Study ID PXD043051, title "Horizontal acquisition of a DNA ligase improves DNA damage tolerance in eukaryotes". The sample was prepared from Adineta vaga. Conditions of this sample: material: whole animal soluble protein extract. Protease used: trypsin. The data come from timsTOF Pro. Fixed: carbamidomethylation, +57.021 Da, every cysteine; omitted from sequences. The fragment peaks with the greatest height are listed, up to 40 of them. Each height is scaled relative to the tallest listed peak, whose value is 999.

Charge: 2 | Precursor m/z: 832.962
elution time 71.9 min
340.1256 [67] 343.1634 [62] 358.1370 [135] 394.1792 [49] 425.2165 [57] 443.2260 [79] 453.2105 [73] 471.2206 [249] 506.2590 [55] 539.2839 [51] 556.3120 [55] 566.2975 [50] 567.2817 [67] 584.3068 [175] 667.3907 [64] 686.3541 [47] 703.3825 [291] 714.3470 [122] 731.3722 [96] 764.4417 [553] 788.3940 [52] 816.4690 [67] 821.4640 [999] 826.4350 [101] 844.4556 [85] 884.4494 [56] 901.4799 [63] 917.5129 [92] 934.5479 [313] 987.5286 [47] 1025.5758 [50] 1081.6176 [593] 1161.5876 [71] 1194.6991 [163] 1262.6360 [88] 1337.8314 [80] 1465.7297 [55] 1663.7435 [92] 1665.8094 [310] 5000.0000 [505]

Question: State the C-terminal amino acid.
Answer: It is arginine (R).

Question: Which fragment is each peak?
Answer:
y6	667.3907
y7	764.4417
y8	821.4640
y9	934.5479
y10	1081.6176
y11	1194.6991
b3	358.1370
b4	471.2206
b5	584.3068
b6	731.3722
b7	844.4556
b8	901.4799
b3-H2O	340.1256
b4-H2O	453.2105
b5-H2O	566.2975
b5-NH3	567.2817
b6-NH3	714.3470
b8-NH3	884.4494
a4	443.2260
a5	556.3120
a6	703.3825

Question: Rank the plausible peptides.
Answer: ENNLIFIGPPPNAIR (almost certain, 99%)